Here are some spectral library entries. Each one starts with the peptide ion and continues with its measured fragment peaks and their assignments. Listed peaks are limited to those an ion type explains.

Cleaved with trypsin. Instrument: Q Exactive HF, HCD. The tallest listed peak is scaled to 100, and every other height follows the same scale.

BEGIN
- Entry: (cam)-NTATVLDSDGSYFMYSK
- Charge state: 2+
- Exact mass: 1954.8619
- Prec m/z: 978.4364
m_z 120.081 rel 8 assignment F immonium
m_z 129.103 rel 16 assignment y1-H2O+
m_z 130.087 rel 7 assignment y1-NH3+
m_z 136.076 rel 18 assignment Y immonium
m_z 144.077 rel 26 assignment a1+
m_z 147.113 rel 14 assignment y1+
m_z 155.082 rel 3 assignment int. TA-H2O
m_z 172.072 rel 7 assignment b1+
m_z 173.092 rel 5 assignment int. TA
m_z 173.129 rel 7 assignment int. TV-CO
m_z 183.113 rel 3 assignment int. TV-H2O
m_z 201.124 rel 7 assignment int. TV
m_z 216.135 rel 9 assignment y2-H2O+
m_z 234.145 rel 35 assignment y2+
m_z 245.125 rel 28 assignment a2+
m_z 255.109 rel 100 assignment b2-H2O+
m_z 260.087 rel 3 assignment int. SDG
m_z 273.120 rel 81 assignment b2+
m_z 279.117 rel 5 assignment int. FM
m_z 308.126 rel 3 assignment int. GSY
m_z 311.138 rel 4 assignment int. YF
m_z 326.146 rel 32 assignment b3-H2O+
m_z 327.131 rel 4 assignment b3-NH3+
m_z 344.157 rel 24 assignment b3+
m_z 397.208 rel 37 assignment y3+
m_z 427.194 rel 100 assignment b4-H2O+
m_z 442.181 rel 3 assignment int. YFM
m_z 445.204 rel 25 assignment b4+
m_z 455.191 rel 3 assignment int. GSYF
m_z 526.263 rel 44 assignment b5-H2O+
m_z 528.249 rel 29 assignment y4+
m_z 544.272 rel 4 assignment b5+
m_z 657.355 rel 3 assignment b6+
m_z 675.319 rel 25 assignment y5+
m_z 838.381 rel 12 assignment y6+
m_z 925.417 rel 5 assignment y7+
m_z 982.435 rel 21 assignment y8+
m_z 1184.493 rel 20 assignment y10+
m_z 1299.524 rel 28 assignment y11+
m_z 1395.593 rel 3 assignment y12-NH3+
m_z 1412.608 rel 32 assignment y12+
m_z 1511.679 rel 9 assignment y13+
m_z 1612.731 rel 11 assignment y14+
m_z 1683.762 rel 5 assignment y15+
END
Match probability: 90%

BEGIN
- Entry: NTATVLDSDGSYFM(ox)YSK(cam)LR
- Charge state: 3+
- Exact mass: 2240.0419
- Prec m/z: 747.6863
m_z 120.081 rel 29 assignment F immonium
m_z 136.076 rel 57 assignment Y immonium
m_z 175.119 rel 65 assignment y1+
m_z 188.103 rel 45 assignment a2+
m_z 198.087 rel 69 assignment b2-H2O+
m_z 199.071 rel 21 assignment b2-NH3+
m_z 216.098 rel 100 assignment b2+
m_z 254.150 rel 24 assignment int. ATV-H2O
m_z 269.125 rel 16 assignment b3-H2O+
m_z 272.160 rel 17 assignment int. ATV
m_z 287.136 rel 13 assignment b3+
m_z 288.203 rel 13 assignment y2+
m_z 370.171 rel 27 assignment b4-H2O+
m_z 388.183 rel 8 assignment b4+
m_z 469.239 rel 9 assignment b5-H2O+
m_z 473.320 rel 9 assignment y3+
m_z 560.352 rel 21 assignment y4+
m_z 662.826 rel 8 assignment y10++
m_z 723.417 rel 29 assignment y5+
m_z 806.453 rel 21 assignment y6-CH4SO+
m_z 821.358 rel 10 assignment y13++
m_z 870.451 rel 15 assignment y6+
m_z 877.908 rel 12 assignment y14++
m_z 953.521 rel 32 assignment y7-CH4SO+
m_z 1017.516 rel 24 assignment y7+
m_z 1116.583 rel 13 assignment y8-CH4SO+
m_z 1180.573 rel 9 assignment y8+
m_z 1260.636 rel 11 assignment y10-CH4SO+
END
Match probability: 90%